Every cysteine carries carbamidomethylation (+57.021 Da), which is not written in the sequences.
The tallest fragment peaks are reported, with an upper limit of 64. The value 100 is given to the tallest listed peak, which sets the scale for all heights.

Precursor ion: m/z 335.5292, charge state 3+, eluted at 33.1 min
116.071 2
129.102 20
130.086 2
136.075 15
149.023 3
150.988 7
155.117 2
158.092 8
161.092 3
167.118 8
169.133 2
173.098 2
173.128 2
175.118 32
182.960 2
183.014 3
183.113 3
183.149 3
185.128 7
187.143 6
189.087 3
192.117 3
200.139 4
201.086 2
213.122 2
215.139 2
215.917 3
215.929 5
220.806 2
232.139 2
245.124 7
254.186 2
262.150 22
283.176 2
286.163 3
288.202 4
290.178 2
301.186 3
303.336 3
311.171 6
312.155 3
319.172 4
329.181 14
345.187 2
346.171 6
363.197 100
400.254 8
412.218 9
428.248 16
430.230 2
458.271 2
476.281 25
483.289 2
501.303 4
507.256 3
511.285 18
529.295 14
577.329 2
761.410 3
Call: KAEVTITSR 99%
Mods: none; Calculated mass: 1003.5662 Da; Mass error: -0.4 ppm; Bonds covered: 7 of 8; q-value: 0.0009; From protein: MAM and LDL-receptor class A domain-containing protein 1 (M1TA72); Location: 126-134; Species: Stylophora pistillata; Precursor neutral mass: 1003.566 Da; Order not shown by the fragments: K1-A2
Annotation: 158.092 [y1-NH3] | 161.092 [internal-TS-CO] | 173.098 [y3-H2O^2] | 175.118 [y1] | 183.113 [b2-NH3] | 187.143 [internal-TI-CO] | 189.087 [internal-TS] | 200.139 [b2] | 201.086 [internal-AE] | 215.139 [internal-TI] | 245.124 [y2-NH3] | 262.150 [y2] | 301.186 [a3] | 311.171 [b3-H2O] | 312.155 [b3-NH3] | 329.181 [b3] | 345.187 [y3-H2O] | 346.171 [y3-NH3] | 363.197 [y3] | 400.254 [a4] | 428.248 [b4] | 430.230 [y8-NH3^2] | 458.271 [y4-H2O] | 476.281 [y4] | 501.303 [a5] | 511.285 [b5-H2O] | 529.295 [b5] | 577.329 [y5]

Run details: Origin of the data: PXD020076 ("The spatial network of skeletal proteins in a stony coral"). The sample derives from Stylophora pistillata. Experimental condition: material: skeleton (cleaned skeletal powder); treatment: BS3 cross-linking; extract: EDTA-soluble skeletal organic matrix. The protein sample was treated with trypsin for digestion. The instrument used was Q Exactive HF.